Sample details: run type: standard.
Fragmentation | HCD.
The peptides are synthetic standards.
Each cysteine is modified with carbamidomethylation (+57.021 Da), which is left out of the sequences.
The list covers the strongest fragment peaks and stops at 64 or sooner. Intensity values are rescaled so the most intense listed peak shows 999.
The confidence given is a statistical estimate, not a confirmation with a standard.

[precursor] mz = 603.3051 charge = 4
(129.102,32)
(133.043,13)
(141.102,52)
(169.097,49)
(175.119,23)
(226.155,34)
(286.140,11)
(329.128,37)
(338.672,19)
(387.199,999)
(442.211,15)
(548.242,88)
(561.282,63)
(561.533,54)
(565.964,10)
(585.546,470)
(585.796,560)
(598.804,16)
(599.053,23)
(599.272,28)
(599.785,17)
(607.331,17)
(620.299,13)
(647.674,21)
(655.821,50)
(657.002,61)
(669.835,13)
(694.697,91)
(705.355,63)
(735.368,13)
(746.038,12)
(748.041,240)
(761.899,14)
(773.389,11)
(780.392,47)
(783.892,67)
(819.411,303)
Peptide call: APCLCLRGGPDLVLDPKGGSGDR
How sure: high, 99%
Calculated monoisotopic mass: 2409.1893 Da; Error: +0.8 ppm; Intensity explained: 94%; Cleavages seen: 13 of 22; Observed mass: 2409.191 Da; Residues the ladder does not order: C5-L6, R7-D11, G18-D22
Fragment assignments: y1 at 175.119, y6 at 548.242, y7^2+ at 338.672, y8 at 773.389, y8^2+ at 387.199, y12^2+ at 607.331, y17^3+ at 565.964, y19^3+ at 657.002, y20^3+ at 694.697, y21^3+ at 748.041, y21^4+ at 561.282, y22^3+ at 780.392, y22^4+ at 585.546, b2 at 169.097, b3 at 329.128, b4 at 442.211, b12^2+ at 655.821, b13^2+ at 705.355, b14^2+ at 761.899, b15^2+ at 819.411, b22^3+ at 746.038, a2 at 141.102, prec-18^4+ at 598.804, prec-17^4+ at 599.053, PK internal at 226.155, Imm-C(cam) at 133.043, y21^4+ isotope at 561.533, y22^4+ isotope at 585.796